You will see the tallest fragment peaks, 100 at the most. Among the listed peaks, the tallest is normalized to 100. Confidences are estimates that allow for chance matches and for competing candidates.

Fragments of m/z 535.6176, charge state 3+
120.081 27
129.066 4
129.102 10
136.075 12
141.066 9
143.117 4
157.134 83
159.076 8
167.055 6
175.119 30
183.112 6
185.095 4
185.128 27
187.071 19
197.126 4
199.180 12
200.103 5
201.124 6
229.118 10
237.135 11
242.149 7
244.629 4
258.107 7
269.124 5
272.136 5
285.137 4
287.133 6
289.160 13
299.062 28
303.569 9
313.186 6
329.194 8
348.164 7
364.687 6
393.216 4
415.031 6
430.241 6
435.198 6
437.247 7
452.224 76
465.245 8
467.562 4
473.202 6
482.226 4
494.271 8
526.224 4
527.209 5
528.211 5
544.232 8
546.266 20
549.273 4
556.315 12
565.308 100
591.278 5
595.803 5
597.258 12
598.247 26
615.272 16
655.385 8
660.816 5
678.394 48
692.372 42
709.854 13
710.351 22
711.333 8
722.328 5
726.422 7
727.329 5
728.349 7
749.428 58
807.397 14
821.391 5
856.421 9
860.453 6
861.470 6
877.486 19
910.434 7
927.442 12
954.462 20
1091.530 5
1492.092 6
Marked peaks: imm. Y (136.075), a2 (159.076), y1 (175.119), b2 (187.071), internal QA (200.103), internal LQ (242.149), b3 (258.107), internal ANT-H2O (269.124), y2-NH3 (272.136), internal ANT (287.133), y2 (289.160), internal ALQ (313.186), y3-NH3 (435.198), y3 (452.224), b5 (473.202), b6-H2O (526.224), b6-NH3 (527.209), b6 (544.232), y4 (565.308), b7-H2O (597.258), b7-NH3 (598.247), b7 (615.272), y5 (678.394), b8-H2O (710.351), b8-NH3 (711.333), b8 (728.349), y6 (749.428), b9 (856.421), y7-NH3 (860.453), y7 (877.486), b10-NH3 (910.434), b10 (927.442)
Suggested sequence: ADANTAALQAILYNR
Confidence: 99%
Modified residues: none | Calculated mass: 1603.8318 Da | Observed mass: 1603.831 Da
Probable co-eluting peptide: AIVEVHFDPTTAFR [z=3] - b2 (185.128), y4 (494.271), y6 (692.372), y7 (807.397), y8 (954.462), y9 (1091.530)

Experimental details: Source species: Bos taurus. Conditions of this sample: strain: German Holstein; material: kidney cortex and medulla; medium: total mixed ration, 15% crude protein. For digestion, trypsin was used. The instrument used was Q Exactive HF.